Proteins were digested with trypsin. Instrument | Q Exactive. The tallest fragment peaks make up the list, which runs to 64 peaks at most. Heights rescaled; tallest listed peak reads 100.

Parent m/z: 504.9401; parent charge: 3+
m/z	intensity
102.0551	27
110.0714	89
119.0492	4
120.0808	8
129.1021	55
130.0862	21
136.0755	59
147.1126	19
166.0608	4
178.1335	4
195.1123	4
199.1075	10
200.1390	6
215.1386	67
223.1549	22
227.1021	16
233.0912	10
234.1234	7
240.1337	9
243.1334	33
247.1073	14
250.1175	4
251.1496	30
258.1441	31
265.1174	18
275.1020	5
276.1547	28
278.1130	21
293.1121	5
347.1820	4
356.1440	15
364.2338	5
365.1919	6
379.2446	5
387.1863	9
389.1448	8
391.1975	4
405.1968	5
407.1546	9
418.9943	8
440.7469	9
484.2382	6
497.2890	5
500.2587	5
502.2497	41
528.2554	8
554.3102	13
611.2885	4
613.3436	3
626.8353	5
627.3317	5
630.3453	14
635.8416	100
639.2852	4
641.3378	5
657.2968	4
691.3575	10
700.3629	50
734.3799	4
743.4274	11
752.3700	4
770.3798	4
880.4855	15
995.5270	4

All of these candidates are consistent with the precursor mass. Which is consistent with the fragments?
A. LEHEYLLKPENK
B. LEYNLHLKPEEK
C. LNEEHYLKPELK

B, LEYNLHLKPEEK.

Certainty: 99%
Peak labels:
- imm. E, 102.0551
- imm. H, 110.0714
- y1-H2O, 129.1021
- y1-NH3, 130.0862
- imm. Y, 136.0755
- y1, 147.1126
- internal PE-CO, 199.1075
- a2, 215.1386
- internal LH-CO, 223.1549
- internal PE, 227.1021
- b2, 243.1334
- internal YN-CO, 250.1175
- internal LH, 251.1496
- y2-H2O, 258.1441
- internal EY-CO, 265.1174
- internal EY-H2O, 275.1020
- y2, 276.1547
- internal YN, 278.1130
- internal EY, 293.1121
- internal PEE, 356.1440
- internal LHL, 364.2338
- internal NLH, 365.1919
- internal HLK, 379.2446
- y3-H2O, 387.1863
- internal EYN-H2O, 389.1448
- internal YNL, 391.1975
- y3, 405.1968
- internal EYN, 407.1546
- y7^2+, 440.7469
- y4-H2O, 484.2382
- y8^2+, 497.2890
- y4, 502.2497
- internal YNLH, 528.2554
- y9^2+, 554.3102
- y10-H2O^2+, 626.8353
- y10-NH3^2+, 627.3317
- y5, 630.3453
- y10^2+, 635.8416
- y11-H2O^2+, 691.3575
- y11^2+, 700.3629
- y6, 743.4274
- b6-H2O, 752.3700
- b6, 770.3798
- y7, 880.4855